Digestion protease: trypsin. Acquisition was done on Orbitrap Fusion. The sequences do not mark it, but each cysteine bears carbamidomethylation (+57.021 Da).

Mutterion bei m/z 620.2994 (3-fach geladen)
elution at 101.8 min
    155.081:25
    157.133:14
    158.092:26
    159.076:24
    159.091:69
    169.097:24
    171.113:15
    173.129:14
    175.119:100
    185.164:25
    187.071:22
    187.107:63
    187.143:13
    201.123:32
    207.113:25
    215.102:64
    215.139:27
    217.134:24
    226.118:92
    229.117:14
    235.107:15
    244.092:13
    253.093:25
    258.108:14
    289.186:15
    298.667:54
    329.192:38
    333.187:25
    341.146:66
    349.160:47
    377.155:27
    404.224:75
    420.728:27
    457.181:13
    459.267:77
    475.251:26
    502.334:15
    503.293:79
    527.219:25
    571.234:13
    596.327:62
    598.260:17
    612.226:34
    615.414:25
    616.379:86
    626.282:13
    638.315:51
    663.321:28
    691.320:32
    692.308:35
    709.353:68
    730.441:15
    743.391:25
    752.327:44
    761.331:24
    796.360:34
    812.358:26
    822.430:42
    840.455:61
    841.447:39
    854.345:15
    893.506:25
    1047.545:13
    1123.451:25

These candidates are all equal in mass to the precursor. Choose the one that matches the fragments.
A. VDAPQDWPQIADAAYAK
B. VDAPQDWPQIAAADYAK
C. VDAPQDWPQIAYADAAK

VDAPQDWPQIAYADAAK, labeled C. b and y ions with a match: 7 for A, 7 for B and 9 for C.

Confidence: 90%
Labelled peaks: 289.186: y3 | 475.251: y5 | 638.315: y6 | 709.353: y7 | 822.430: y8 | 1047.545: y10 | 215.102: b2 | 626.282: b6 | 812.358: b7 | 201.123: y2-NH3 | 187.107: a2 | 258.108: int(ADA) | 341.146: int(PQD) | 159.091: Imm-W
Probable second peptide in the scan: DTEHEIEADTVLVATGR, 3+, precursor 619.30. Ions: 175.119: y1 | 333.187: y3 | 404.224: y4 | 503.293: y5 | 612.226: b5 | 616.379: y6